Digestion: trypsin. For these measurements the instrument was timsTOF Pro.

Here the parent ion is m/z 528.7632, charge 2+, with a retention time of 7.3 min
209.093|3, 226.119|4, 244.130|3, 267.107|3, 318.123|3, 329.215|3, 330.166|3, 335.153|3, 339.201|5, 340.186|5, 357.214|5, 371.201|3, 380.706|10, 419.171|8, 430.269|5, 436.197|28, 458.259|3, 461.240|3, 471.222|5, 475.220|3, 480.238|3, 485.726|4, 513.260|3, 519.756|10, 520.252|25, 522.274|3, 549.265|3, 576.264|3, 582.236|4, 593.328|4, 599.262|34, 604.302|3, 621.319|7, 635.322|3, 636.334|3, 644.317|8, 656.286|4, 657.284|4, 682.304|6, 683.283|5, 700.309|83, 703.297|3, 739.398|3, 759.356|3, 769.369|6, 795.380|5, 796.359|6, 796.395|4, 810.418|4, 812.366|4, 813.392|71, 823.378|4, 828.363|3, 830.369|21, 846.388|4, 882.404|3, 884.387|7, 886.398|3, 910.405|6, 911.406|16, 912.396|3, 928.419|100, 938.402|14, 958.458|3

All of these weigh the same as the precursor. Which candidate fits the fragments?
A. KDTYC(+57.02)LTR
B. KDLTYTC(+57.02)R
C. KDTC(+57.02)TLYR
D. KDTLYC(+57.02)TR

B

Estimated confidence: 99%
Matched peaks: 928.419 (y7) | 700.309 (y5) | 813.392 (y6) | 599.262 (y4) | 436.197 (y3) | 520.252 (p-NH3++) | 519.756 (p-H2O++) | 419.171 (y3-NH3) | 621.319 (b5) | 796.359 (y6-NH3) | 910.405 (y7-H2O) | 682.304 (y5-H2O) | 339.201 (b3-H2O) | 430.269 (a4) | 683.283 (y5-NH3) | 340.186 (b3-NH3) | 357.214 (b3) | 795.380 (y6-H2O) | 582.236 (y4-NH3) | 226.119 (b2-H2O) | 593.328 (a5) | 318.123 (y2-NH3) | 458.259 (b4) | 244.130 (b2) | 604.302 (b5-NH3) | 335.153 (y2) | 329.215 (a3) | 330.166 (internal DLT) | 882.404 (b7)